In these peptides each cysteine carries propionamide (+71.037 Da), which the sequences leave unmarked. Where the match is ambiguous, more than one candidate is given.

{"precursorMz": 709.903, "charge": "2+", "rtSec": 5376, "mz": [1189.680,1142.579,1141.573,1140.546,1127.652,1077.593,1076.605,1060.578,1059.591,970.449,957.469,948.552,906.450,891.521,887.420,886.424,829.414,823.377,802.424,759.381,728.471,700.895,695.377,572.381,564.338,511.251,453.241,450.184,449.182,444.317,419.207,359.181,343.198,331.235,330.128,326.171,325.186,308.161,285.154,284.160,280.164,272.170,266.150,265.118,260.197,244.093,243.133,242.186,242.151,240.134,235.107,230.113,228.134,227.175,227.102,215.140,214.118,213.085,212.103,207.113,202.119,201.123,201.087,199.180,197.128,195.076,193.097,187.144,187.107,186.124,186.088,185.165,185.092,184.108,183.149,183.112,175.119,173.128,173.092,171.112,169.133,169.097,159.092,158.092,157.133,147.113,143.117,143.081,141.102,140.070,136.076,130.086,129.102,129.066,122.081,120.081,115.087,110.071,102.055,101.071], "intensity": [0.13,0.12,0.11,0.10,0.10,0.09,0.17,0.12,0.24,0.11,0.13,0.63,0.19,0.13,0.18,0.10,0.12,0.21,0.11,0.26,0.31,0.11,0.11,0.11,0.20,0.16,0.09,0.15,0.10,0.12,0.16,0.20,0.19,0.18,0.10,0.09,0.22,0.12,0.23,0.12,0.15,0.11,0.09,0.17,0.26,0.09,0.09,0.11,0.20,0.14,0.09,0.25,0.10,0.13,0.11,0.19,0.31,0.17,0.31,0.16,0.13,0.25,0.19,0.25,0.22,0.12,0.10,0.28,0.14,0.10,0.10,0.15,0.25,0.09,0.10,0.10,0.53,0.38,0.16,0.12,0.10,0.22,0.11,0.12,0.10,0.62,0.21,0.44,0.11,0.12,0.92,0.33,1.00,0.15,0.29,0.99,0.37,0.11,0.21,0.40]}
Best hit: QTLQGYGVQLAIK [99%]
Mods: none; Molecular formula: C64H107N17O19; Intensity explained: 39%; Bond coverage: 10 of 12; Observed mass: 1417.791 Da; Order not fixed by the main ion series: Q1-T2, G7-V8
What each peak is: 101.07 a1; 129.10 y1-H2O; 130.09 y1-NH3; 136.08 Y immonium; 147.11 y1; 202.12 a2; 212.10 b2-H2O; 213.09 b2-NH3; 230.11 b2; 242.19 y2-H2O; 260.20 y2; 285.15 int GVQ; 325.19 b3-H2O; 326.17 b3-NH3; 331.24 y3; 343.20 b3; 444.32 y4; 453.24 b4-H2O; 511.25 b5-NH3; 572.38 y5; 700.90 parent-H2O++; 728.47 y7; 829.41 b8-H2O; 891.52 y8; 948.55 y9; 957.47 b9-H2O; 1059.59 y10-NH3; 1076.61 y10; 1142.58 b11-NH3; 1189.68 y11

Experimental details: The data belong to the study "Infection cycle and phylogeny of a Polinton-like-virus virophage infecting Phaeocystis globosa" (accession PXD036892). Protein digestion was performed with trypsin. The data were collected using HCD fragmentation.